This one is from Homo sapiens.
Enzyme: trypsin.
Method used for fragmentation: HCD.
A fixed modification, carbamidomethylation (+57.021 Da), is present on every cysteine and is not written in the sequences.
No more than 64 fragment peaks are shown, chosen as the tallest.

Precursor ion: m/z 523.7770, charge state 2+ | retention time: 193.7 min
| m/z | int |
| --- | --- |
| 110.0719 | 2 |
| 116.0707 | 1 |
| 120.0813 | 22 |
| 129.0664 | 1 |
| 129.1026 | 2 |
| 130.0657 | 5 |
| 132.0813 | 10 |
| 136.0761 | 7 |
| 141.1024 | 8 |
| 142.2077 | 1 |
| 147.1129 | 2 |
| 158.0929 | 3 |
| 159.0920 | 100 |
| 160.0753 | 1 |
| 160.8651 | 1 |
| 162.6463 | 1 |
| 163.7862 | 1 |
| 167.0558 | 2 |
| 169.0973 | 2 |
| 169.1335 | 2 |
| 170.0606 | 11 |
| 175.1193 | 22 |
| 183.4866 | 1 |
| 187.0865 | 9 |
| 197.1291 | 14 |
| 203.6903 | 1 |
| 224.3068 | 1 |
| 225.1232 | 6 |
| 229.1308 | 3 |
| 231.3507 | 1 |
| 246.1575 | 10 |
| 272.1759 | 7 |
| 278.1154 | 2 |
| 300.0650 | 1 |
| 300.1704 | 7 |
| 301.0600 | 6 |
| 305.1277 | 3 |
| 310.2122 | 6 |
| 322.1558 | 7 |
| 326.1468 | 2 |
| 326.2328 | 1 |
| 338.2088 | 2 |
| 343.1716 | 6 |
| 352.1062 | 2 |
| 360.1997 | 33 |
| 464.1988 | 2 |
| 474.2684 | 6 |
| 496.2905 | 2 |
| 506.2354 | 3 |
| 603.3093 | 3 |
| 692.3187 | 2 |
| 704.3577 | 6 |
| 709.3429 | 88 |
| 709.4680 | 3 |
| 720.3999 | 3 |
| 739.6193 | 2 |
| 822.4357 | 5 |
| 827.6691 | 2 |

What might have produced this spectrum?
[Gln->pyro-Glu]-QLIWYNAR
Probability: 98%

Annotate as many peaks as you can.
{"175.1193": "y_1", "246.1575": "y_2", "360.1997": "y_3", "709.3429": "y_5", "822.4357": "y_6", "225.1232": "b_2", "338.2088": "b_3", "158.0929": "y_1-NH3", "229.1308": "y_2-NH3", "343.1716": "y_3-NH3", "506.2354": "y_4-NH3", "692.3187": "y_5-NH3", "197.1291": "a_2", "310.2122": "a_3", "272.1759": "internal IW-CO", "278.1154": "internal YN", "300.1704": "internal IW", "136.0761": "immonium Y", "159.0920": "immonium W"}

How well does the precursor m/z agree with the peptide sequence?
We calculate m/z 523.7745, so the error is +4.7 ppm.

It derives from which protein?
RING finger and SPRY domain-containing protein 1 (RSPRY1, Q96DX4), residues 406 to 413.

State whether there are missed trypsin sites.
No missed sites.

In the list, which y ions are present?
y1, y2, y3, y5 and y6.